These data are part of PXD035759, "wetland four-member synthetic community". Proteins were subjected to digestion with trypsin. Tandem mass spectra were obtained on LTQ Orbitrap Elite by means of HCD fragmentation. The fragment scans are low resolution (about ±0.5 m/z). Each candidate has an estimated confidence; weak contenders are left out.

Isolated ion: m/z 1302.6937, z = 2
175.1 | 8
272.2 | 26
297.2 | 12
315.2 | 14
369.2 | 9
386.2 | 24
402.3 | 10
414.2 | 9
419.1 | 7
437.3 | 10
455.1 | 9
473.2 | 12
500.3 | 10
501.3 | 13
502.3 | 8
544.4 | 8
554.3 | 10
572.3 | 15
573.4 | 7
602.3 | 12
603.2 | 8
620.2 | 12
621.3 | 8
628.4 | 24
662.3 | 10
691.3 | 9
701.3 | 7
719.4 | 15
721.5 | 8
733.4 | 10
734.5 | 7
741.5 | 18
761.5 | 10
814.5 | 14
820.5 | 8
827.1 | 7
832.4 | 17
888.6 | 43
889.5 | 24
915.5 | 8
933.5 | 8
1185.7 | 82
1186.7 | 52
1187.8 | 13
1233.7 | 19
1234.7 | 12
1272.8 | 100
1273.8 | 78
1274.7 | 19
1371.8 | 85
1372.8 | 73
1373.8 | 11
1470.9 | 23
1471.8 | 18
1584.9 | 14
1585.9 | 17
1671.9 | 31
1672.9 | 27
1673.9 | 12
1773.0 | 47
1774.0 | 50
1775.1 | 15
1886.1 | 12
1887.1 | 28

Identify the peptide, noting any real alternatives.
AVSGVSAFLTSNVVSPTVFLQNNPR
How sure: confident, 99%
Other candidates: -

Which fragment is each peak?
y1 = 175.1, y2 = 272.2, y3 = 386.2, y4 = 500.3, y5 = 628.4, y6 = 741.5, y7 = 888.6, y10 = 1185.7, y11 = 1272.8, y12 = 1371.8, y13 = 1470.9, y14 = 1584.9, y15 = 1671.9, y16 = 1773.0, y17 = 1886.1, b4 = 315.2, b5 = 414.2, b6 = 501.3, b7 = 572.3, b8 = 719.4, b9 = 832.4, b10 = 933.5, b13 = 1233.7, y3-17 = 369.2, b4-18 = 297.2, b7-18 = 554.3, b8-18 = 701.3, b9-18 = 814.5, b10-18 = 915.5, a6 = 473.2, a7 = 544.4, b7 13C = 573.4, y7 13C = 889.5, y10 13C = 1186.7, b13 13C = 1234.7, y11 13C = 1273.8, y12 13C = 1372.8, y13 13C = 1471.8, y14 13C = 1585.9, y15 13C = 1672.9, y16 13C = 1774.0